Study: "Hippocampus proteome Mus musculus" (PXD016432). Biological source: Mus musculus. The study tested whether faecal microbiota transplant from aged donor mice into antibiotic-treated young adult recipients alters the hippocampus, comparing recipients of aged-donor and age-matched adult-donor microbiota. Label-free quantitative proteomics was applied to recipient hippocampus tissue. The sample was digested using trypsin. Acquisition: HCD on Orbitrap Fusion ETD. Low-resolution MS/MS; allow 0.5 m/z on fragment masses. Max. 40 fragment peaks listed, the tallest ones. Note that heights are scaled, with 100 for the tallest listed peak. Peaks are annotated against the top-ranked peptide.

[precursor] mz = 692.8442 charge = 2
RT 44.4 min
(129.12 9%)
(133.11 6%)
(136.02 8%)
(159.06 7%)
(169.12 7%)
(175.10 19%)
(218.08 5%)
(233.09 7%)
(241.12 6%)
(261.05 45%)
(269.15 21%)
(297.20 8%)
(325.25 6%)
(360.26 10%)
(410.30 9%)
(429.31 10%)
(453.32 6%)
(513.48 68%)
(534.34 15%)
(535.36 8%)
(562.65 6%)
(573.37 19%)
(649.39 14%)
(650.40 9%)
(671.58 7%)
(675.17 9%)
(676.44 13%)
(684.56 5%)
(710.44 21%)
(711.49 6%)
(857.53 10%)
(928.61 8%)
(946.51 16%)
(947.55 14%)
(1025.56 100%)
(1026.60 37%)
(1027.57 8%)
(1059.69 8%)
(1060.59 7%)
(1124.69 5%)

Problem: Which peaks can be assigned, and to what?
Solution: y1 +R at 175.10, y5 at 573.37, y6 +H at 710.44, y7 +F at 857.53, y8 +A at 928.61, y9 +P at 1025.56, y9^2 at 513.48, y10 +V at 1124.69, b2 +(+43.01)-GC(+57.02) at 261.05, b3 +V at 360.26, b6 +PAF at 675.17, a2 at 233.09, y7^2 or a4 at 429.31, y6 isotope at 711.49, y9 isotope at 1026.60

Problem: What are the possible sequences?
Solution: (+43.01)-GC(+57.02)VPAFHGIVER, strong, 85%

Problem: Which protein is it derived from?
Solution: Inositol-trisphosphate 3-kinase A (Itpka, Q8R071), residues 227 to 238.

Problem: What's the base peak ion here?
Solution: m/z 1025.56 represents y9, namely the last 9 residues (PAFHGIVER), charge 1+.